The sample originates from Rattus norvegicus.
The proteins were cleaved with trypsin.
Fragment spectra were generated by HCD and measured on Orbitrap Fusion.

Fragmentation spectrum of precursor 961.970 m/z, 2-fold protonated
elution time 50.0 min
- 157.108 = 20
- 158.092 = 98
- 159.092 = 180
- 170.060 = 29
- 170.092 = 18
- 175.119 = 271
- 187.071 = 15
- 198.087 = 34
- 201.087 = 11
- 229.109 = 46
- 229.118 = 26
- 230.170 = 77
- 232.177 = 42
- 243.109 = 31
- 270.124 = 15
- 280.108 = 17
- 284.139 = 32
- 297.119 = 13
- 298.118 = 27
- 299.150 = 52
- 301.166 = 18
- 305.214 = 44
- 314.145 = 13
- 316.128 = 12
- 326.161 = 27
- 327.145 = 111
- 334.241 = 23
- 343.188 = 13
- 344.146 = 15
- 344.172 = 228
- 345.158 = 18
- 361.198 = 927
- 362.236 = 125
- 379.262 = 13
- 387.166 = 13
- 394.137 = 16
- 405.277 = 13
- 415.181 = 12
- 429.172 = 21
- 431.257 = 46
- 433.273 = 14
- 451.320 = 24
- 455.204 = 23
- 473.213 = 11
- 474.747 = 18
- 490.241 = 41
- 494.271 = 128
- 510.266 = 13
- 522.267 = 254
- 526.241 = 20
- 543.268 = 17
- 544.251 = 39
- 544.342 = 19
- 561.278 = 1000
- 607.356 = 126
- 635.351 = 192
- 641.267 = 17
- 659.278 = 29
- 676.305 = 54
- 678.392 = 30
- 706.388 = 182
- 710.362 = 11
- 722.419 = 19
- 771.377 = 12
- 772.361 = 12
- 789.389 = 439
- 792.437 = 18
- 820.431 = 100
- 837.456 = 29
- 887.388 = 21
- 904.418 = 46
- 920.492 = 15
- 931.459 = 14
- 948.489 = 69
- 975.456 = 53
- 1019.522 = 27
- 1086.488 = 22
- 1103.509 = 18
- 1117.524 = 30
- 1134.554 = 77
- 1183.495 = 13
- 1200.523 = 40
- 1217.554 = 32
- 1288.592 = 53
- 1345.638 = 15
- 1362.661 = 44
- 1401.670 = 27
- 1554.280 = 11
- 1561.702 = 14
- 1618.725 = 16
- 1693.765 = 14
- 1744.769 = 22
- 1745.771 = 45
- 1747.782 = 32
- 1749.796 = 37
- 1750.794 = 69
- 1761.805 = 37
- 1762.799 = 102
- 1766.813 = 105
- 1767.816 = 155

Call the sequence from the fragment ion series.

Precursor at m/z 961.970 and 2+, hence neutral mass 1921.925 Da.

y series (read from the C-terminus; start 19.018, water plus a proton):
y1 175.119: +156.101 = R
y2 361.198: +186.079 = W
y3 490.241: +129.043 = E
y4 561.278: +71.037 = A
y5 676.305: +115.027 = D
y6 789.389: +113.084 = L/I
y7 904.418: +115.029 = D
y8 975.456: +71.038 = A
y9 1103.509: +128.053 = Q
y10 1217.554: +114.045 = N
y11 1288.592: +71.038 = A
y12 1401.670: +113.078 = L/I
y13 1561.702: +160.032 = C(+57.02)
MH+ minus the last y ion: 361.23 = G with the terminal +304.21

From a start of one proton (1.007), the b ions read from the N-terminal end:
b1 362.236: +361.229 = G with the terminal +304.21
b2 522.267: +160.031 = C(+57.02)
b3 635.351: +113.084 = L/I
b4 706.388: +71.037 = A
b5 820.431: +114.043 = N
b6 948.489: +128.058 = Q
b7 1019.522: +71.033 = A
b8 1134.554: +115.032 = D
b10 1362.661: +228.107 = a mass that would fit D + L/I, or E + V, or M + P

Match: (tmtpro)-GC(cam)LANQADLDAEWR, calculated mass 1921.928 Da. The ladders do not distinguish L from I.

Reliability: 0.99
Fragment matches:
157.11  y1-H2O
158.09  y1-NH3
159.09  W immonium
175.12  y1
187.07  int(AD)
201.09  int(AE)
229.12  int(DL)
243.11  int(NQ)
298.12  int(EW-H2O)
305.21  intact tag
314.15  int(ANQ)
316.13  int(EW)
334.24  a1
343.19  y2-H2O
344.15  int(DLD)
344.17  y2-NH3
345.16  int(C(cam)LA)
361.20  y2
362.24  b1
387.17  int(AEW)
415.18  int(ADLD)
429.17  int(NQAD)
473.21  y3-NH3
490.24  y3
494.27  a2
522.27  b2
543.27  y4-H2O
544.25  y4-NH3
561.28  y4
607.36  a3
635.35  b3
659.28  y5-NH3
676.31  y5
678.39  a4
706.39  b4
771.38  y6-H2O
772.36  y6-NH3
789.39  y6
792.44  a5
820.43  b5
887.39  y7-NH3
904.42  y7
920.49  a6
931.46  b6-NH3
948.49  b6
975.46  y8
1019.52  b7
1086.49  y9-NH3
1103.51  y9
1117.52  b8-NH3
1134.55  b8
1200.52  y10-NH3
1217.55  y10
1288.59  y11
1345.64  b10-NH3
1362.66  b10
1401.67  y12
1561.70  y13